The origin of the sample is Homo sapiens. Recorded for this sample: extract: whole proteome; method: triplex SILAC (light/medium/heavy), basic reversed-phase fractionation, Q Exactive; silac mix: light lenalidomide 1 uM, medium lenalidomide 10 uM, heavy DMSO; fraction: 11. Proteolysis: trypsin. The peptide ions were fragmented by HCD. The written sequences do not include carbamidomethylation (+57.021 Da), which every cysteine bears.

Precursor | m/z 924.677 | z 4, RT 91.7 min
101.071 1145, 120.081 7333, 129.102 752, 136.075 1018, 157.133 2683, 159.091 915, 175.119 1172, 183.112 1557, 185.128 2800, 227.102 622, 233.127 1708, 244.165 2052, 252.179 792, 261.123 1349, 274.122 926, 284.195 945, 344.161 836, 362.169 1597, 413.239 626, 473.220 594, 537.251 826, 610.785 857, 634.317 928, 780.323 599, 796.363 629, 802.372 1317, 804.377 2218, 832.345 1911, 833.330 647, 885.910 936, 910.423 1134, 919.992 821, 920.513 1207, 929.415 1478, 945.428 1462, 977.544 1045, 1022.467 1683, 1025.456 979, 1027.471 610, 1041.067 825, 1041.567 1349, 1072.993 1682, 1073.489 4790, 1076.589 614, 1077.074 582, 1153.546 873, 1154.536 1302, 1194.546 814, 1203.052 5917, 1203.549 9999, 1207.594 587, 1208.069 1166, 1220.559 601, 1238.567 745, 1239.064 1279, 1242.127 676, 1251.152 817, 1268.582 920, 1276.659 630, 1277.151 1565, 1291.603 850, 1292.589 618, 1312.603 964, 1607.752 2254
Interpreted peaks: 175.119 -> y1 +R | 634.317 -> y6 | 910.423 -> y8 +FE | 1025.456 -> y9 +D | 1153.546 -> y10 +K | 1268.582 -> y11 +D | 1607.752 -> y14 +PEI | 804.377 -> y14++ | 885.910 -> y15++ +Y | 929.415 -> y16++ +S | 1022.467 -> y17++ +W | 1072.993 -> y18++ +T | 1154.536 -> y19++ +Y | 1203.052 -> y20++ +P | 802.372 -> y20+++ | 1238.567 -> y21++ +A | 185.128 -> b2 +AI | 284.195 -> b3 +V | 413.239 -> b4 +E | 832.345 -> b8 | 945.428 -> b9 +I | 1073.489 -> b10 +Q | 1220.559 -> b11 +F | 1291.603 -> b12 +A | 1194.546 -> y20-NH3++ | 1203.549 -> b11-NH3 | 157.133 -> a2 | 227.102 -> PE internal | 233.127 -> PY-CO internal | 261.123 -> PY internal | 344.161 -> PYT-H2O internal | 362.169 -> PYT internal | 101.071 -> imm Q | 120.081 -> imm F | 136.075 -> imm Y | 159.091 -> imm W | 1239.064 -> y21++ isotope
Candidates: {"AIVEDCSGIQFAPYTWSYPEIDKDFESSGLDR": "99%"}
Molecular formula: C165H239N39O56S | Theoretical neutral mass: 3694.6774 Da | Explained intensity: 74% | Backbone bonds with an ion: 20 of 31 | Neutral mass: 3694.679 Da